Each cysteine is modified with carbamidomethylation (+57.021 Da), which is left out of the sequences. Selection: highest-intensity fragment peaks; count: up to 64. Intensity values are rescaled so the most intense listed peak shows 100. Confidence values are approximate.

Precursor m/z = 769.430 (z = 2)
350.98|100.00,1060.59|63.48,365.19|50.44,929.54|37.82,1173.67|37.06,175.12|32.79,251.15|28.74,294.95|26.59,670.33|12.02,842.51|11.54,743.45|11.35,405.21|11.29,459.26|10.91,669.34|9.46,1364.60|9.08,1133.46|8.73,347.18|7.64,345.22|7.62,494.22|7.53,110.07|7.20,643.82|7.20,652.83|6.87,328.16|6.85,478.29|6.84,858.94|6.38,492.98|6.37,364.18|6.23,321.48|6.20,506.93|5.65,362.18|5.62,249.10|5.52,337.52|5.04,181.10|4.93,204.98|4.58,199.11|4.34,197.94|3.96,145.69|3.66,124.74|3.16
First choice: VQHLMSVAVVEAVR, 99%
Elemental formula: C67H116N20O19S | Calculated monoisotopic mass: 1536.8446 Da | Matched intensity: 51% | Bond coverage: 7 of 13 | Protein match: Biotin--protein ligase (HLCS, P50747) | Protein's organism: Homo sapiens | Order not shown by the fragments: V1-H3, A8-E11, A12-V13
Peaks accounted for: 1060.59 is y10, 365.19 is b3, 929.54 is y9, 1173.67 is y11, 175.12 is y1, 251.15 is int HL, 842.51 is y8, 743.45 is y7, 347.18 is b3-H2O, 345.22 is y3, 110.07 is imm. H, 478.29 is b4

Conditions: Sample organism: Homo sapiens. Fragmented by HCD.